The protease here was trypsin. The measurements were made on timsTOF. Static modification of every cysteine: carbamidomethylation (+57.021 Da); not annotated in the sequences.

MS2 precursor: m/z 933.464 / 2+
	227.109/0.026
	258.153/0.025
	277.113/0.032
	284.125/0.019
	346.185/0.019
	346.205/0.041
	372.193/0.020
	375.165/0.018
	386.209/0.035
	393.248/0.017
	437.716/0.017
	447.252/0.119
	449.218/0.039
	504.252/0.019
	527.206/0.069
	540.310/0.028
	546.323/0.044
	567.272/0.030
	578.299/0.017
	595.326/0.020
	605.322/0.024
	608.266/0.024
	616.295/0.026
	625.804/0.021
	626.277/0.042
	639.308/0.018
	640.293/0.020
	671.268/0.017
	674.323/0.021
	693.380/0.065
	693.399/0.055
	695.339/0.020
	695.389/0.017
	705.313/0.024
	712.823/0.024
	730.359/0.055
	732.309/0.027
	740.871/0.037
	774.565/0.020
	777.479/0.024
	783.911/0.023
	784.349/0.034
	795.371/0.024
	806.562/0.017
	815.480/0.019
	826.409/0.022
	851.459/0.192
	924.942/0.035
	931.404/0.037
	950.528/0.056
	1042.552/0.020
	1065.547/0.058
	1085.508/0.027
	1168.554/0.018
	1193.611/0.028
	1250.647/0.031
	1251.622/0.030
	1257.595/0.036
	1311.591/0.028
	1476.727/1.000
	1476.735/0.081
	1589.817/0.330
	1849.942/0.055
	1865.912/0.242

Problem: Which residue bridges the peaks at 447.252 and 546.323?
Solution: Measured gap 99.071 versus residue mass 99.068: a match to valine (V).

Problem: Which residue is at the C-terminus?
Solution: Lysine, K.

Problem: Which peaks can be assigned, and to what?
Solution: 346.205 = y3 | 447.252 = y4 | 546.323 = y5 | 693.399 = y6 | 851.459 = y8 | 950.528 = y9 | 1065.547 = y10 | 1193.611 = y11 | 1250.647 = y12 | 1476.735 = y14 | 1589.817 = y15 | 277.113 = b2 | 616.295 = b5 | 730.359 = y14-NH3++ | 372.193 = b3-H2O | 784.349 = b7-NH3 | 924.942 = precursor-NH3++ | 1865.912 = precursor | 284.125 = internal-PEG | 527.206 = internal-PEGQD | 626.277 = internal-PEGQDV

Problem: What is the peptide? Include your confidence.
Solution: EFLPEGQDVSAFVTAQK
Assignment confidence: 0.99

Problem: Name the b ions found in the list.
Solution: b2 and b5.

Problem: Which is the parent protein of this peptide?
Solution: Eukaryotic translation initiation factor 4 gamma 1 (EIF4G1, F1MX04), residues 1412 to 1428.